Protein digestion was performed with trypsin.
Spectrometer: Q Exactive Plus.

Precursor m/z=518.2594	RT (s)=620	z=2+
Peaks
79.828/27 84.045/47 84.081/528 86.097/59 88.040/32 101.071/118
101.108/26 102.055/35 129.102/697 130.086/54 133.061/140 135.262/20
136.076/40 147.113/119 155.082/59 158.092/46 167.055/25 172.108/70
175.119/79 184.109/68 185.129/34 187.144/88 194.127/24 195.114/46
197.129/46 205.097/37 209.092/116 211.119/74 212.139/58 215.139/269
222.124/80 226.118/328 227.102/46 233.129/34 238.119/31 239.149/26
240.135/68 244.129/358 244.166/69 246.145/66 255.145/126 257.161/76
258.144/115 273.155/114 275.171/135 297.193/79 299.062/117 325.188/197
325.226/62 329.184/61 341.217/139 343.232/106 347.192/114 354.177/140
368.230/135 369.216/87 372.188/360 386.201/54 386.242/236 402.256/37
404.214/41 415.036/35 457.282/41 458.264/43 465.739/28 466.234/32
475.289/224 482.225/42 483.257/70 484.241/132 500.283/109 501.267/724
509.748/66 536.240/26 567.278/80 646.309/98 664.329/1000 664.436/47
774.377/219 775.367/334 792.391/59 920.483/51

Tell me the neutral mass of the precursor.
1034.504 Da, from (m/z − 1.00728) × 2.

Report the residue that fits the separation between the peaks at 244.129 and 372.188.
gap=128.059; residue=glutamine (Q); residue mass=128.059

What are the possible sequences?
DKQPYEQK
Chance of being right: 0.99
Competing matches: none

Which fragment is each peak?
y1 at 147.113, y2 at 275.171, y3 at 404.214, y4 at 567.278, y5 at 664.329, y6 at 792.391, y7 at 920.483, b2 at 244.129, b3 at 372.188, y1-H2O at 129.102, y1-NH3 at 130.086, y2-H2O at 257.161, y2-NH3 at 258.144, y3-H2O at 386.201, y6-H2O at 774.377, y6-NH3 at 775.367, b2-H2O at 226.118, b2-NH3 at 227.102, b3-H2O at 354.177, a1 at 88.040, precursor-NH3++ at 509.748, imm E-H2O at 84.045, imm K-NH3 at 84.081, imm Q at 101.071, imm K at 101.108, imm E at 102.055, imm Y at 136.076

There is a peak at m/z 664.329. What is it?
What appears at m/z 664.329 is y5, namely the last 5 residues (PYEQK), charge 1+.

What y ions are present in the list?
y1, y2, y3, y4, y5, y6 and y7.